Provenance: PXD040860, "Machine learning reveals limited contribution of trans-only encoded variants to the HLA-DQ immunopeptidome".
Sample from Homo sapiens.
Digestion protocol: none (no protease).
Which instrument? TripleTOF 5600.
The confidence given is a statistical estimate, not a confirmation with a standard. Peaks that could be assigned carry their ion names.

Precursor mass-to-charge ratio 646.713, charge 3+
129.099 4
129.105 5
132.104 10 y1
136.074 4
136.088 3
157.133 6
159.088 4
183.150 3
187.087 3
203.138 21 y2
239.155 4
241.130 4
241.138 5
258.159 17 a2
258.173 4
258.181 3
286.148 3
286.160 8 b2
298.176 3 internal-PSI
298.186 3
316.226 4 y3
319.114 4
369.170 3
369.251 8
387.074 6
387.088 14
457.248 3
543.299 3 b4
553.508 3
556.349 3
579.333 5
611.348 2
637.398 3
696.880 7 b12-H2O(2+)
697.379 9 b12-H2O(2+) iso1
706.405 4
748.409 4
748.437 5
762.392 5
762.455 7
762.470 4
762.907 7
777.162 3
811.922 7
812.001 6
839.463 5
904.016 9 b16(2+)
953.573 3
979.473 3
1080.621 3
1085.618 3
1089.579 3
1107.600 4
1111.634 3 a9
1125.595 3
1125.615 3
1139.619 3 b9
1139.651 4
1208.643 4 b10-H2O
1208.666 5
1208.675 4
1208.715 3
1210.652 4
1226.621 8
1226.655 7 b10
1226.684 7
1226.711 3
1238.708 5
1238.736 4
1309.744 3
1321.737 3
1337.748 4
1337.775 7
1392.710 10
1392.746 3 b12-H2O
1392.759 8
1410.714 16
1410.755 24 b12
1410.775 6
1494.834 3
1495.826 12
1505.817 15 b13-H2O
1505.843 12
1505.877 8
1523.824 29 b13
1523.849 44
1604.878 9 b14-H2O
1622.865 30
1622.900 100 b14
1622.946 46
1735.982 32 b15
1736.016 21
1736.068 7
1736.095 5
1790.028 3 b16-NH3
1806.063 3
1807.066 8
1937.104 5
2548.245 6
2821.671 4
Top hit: WVKELQRQASPSIVIAL (confidence 0.99)
Mods: none; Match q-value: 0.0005; Protein: Ras-related protein Rab-5B (RAB5B, P61020); Residues: 114-130; Taxon: Homo sapiens